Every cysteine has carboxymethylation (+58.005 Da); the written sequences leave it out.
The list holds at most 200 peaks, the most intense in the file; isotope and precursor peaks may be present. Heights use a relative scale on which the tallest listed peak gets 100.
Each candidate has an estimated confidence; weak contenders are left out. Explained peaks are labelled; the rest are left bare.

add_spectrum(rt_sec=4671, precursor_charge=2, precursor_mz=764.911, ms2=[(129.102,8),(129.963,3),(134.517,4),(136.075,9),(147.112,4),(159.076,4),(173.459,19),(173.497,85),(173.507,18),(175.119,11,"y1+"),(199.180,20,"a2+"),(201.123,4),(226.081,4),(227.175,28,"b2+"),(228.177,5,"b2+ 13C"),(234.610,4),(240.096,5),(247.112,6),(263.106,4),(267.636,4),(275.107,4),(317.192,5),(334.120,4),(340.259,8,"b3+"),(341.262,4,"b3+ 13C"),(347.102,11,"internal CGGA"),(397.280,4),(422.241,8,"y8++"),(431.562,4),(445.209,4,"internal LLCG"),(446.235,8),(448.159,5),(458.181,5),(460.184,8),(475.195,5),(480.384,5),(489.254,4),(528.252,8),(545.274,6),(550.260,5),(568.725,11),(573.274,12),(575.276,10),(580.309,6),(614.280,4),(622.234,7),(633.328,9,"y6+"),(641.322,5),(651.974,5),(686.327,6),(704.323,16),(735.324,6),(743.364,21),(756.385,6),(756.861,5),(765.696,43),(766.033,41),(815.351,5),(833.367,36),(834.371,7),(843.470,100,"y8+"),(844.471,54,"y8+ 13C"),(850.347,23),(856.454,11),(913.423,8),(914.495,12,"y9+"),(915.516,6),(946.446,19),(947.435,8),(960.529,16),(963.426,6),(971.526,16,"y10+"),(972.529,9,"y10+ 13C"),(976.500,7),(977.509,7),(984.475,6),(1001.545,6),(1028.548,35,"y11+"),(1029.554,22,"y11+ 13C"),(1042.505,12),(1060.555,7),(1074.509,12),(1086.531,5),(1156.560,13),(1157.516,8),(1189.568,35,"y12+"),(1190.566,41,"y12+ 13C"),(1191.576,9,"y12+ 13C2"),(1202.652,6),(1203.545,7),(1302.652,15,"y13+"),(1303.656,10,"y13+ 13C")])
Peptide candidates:
1. LLLCGGAPLSAATQR | 99%
Bond coverage: 8 of 14
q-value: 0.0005
Precursor neutral mass: 1527.807 Da
Residues the ladder does not order: P8-L9, S10-Q14

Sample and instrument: Taxon: Sus scrofa. Recorded for this sample: material: vocal fold; treatment: decellularized. The sample was digested using trypsin. Instrument | Orbitrap Fusion.